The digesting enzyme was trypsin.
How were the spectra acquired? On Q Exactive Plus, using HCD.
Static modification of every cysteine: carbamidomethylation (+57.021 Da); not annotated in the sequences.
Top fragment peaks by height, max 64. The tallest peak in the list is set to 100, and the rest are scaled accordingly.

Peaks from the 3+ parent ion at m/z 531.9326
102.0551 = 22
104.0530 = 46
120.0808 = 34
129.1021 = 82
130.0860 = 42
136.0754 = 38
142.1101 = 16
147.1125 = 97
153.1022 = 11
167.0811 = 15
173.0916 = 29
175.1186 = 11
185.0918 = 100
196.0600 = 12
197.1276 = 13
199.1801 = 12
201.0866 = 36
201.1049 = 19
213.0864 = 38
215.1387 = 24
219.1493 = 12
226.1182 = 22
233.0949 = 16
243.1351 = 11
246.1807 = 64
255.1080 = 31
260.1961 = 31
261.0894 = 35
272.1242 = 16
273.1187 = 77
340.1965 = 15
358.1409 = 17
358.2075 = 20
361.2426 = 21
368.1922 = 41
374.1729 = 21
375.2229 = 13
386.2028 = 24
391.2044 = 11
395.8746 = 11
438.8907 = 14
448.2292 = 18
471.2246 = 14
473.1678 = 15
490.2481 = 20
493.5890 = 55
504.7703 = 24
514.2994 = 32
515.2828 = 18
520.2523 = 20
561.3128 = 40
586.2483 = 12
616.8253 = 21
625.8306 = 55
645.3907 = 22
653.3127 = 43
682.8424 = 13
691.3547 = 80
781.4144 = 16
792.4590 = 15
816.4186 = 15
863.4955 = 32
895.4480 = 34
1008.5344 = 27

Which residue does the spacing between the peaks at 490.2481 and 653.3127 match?
The gap is 163.0646, which matches tyrosine (Y), residue mass 163.0633.

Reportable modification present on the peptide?
Nope.

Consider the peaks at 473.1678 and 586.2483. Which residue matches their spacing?
The residue mass of leucine or isoleucine (L/I) is 113.0841, which matches the gap of 113.0805.

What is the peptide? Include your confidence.
1. DPMELLNKYDEVK 99%

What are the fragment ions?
[(147.1125, "y1 +K"), (246.1807, "y2 +V"), (375.2229, "y3 +E"), (490.2481, "y4 +D"), (653.3127, "y5 +Y"), (781.4144, "y6 +K"), (391.2044, "y6++"), (895.4480, "y7 +N"), (448.2292, "y7++"), (1008.5344, "y8 +L"), (504.7703, "y8++"), (561.3128, "y9++ +L"), (625.8306, "y10++ +E"), (691.3547, "y11++ +M"), (493.5890, "y12+++ +P"), (213.0864, "b2 +DP"), (473.1678, "b4 +ME"), (586.2483, "b5 +L"), (129.1021, "y1-H2O"), (130.0860, "y1-NH3"), (616.8253, "y10-H2O++"), (682.8424, "y11-NH3++"), (185.0918, "a2"), (215.1387, "int EL-CO"), (233.0949, "int ME-CO"), (243.1351, "int EL"), (261.0894, "int ME"), (358.1409, "int PME"), (374.1729, "int MEL"), (471.2246, "int PMEL"), (102.0551, "Imm-E"), (104.0530, "Imm-M"), (136.0754, "Imm-Y")]